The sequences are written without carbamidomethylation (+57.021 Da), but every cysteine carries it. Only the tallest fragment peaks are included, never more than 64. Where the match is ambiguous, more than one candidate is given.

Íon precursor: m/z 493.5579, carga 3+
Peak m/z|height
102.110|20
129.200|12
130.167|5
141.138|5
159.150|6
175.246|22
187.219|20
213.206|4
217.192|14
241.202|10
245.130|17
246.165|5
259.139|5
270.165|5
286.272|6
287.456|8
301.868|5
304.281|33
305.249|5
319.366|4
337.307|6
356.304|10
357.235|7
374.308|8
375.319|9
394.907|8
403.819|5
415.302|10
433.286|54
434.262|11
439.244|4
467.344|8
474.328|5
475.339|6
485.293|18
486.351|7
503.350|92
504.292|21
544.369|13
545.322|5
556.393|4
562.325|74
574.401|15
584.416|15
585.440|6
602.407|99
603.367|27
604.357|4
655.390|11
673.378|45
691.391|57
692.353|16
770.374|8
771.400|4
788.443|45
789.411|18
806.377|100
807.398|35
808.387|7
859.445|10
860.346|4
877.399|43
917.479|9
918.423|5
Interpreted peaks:
770.374,b8-18
Peptide call: KSGTEVADEEEER
How sure: 0.60
Precursor neutral mass: 1477.652 Da

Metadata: Experimental condition: run type: standard. MS2 fragmentation method: HCD. Source: synthetic peptides.